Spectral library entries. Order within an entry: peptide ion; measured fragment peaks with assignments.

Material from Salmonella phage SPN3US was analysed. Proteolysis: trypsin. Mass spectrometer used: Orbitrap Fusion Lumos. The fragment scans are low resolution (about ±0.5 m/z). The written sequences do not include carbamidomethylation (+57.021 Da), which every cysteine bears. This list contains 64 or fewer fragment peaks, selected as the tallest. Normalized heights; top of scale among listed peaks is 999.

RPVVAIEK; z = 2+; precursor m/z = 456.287
102.16	155	?
110.10	42	?
112.19	42	?
129.09	508	a(1) or y(1)-H2O
130.12	442	?
147.08	548	y(1)
157.20	158	?
169.22	76	?
175.13	52	?
185.11	40	?
195.19	35	?
197.27	57	?
213.16	61	?
222.21	39	?
226.20	134	a(2)
240.18	205	?
241.21	53	?
243.47	43	?
244.21	999	?
258.20	384	y(2)-H2O
260.27	31	?
262.23	60	?
272.30	53	?
276.26	254	y(2)
296.27	59	?
297.15	37	?
310.03	66	?
325.24	67	a(3)
343.32	52	?
353.29	44	b(3)
357.25	37	?
367.33	75	?
385.33	88	?
389.36	68	y(3)
393.38	40	?
424.41	59	a(4)
426.71	113	?
438.37	81	?
447.47	108	parent-H2O++
452.38	146	b(4)
460.41	49	y(4)
464.40	41	?
495.39	150	a(5)
506.31	53	b(5)-NH3
523.38	897	b(5)
524.36	55	b(5) M+1
559.35	40	y(5)
577.47	35	?
589.36	44	?
591.52	63	?
608.44	495	?
619.41	45	b(6)-NH3
636.45	774	b(6)
637.53	61	b(6) M+1
719.56	31	?
720.52	32	?
737.49	324	?
747.41	34	?
748.60	32	?
755.57	78	y(7)
765.53	558	b(7)
766.47	63	b(7) M+1
782.52	53	?
783.63	93	?
Estimated confidence: very strong, 99%

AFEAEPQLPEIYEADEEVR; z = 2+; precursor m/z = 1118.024
120.07	261	Imm-F
175.18	320	y(1)
183.23	184	?
191.11	415	a(2)
201.06	387	b(2)-H2O
219.17	704	b(2)
226.14	999	?
227.13	223	?
230.04	447	?
243.20	252	?
246.17	370	?
259.17	190	?
274.10	179	y(2)
297.09	181	?
311.39	174	?
312.19	185	?
315.23	472	?
330.23	241	b(3)-H2O
331.08	240	?
337.17	361	?
339.26	876	?
340.22	255	?
341.12	362	?
342.23	347	?
343.15	239	?
348.20	498	b(3)
349.14	176	?
359.15	480	?
369.27	175	?
384.24	175	?
401.21	191	b(4)-H2O
413.23	200	?
419.24	266	b(4)
444.14	237	?
470.19	243	?
472.27	193	?
488.24	713	?
498.31	178	?
532.26	351	y(4)
548.26	208	b(5)
549.31	172	?
555.31	201	?
601.36	172	?
603.25	349	?
674.36	392	?
684.26	187	?
718.38	193	y(6)
745.37	668	a(7)
755.41	346	b(7)-H2O
773.37	329	b(7)
844.65	274	y(14)++
853.44	447	?
854.43	268	?
874.43	465	?
887.41	179	?
987.48	241	?
1010.47	255	y(8)
1011.48	255	?
1101.55	490	?
1202.58	367	?
1316.59	480	?
1349.61	349	y(11)
1350.55	699	?
1463.58	382	?
Estimated confidence: very strong, 99%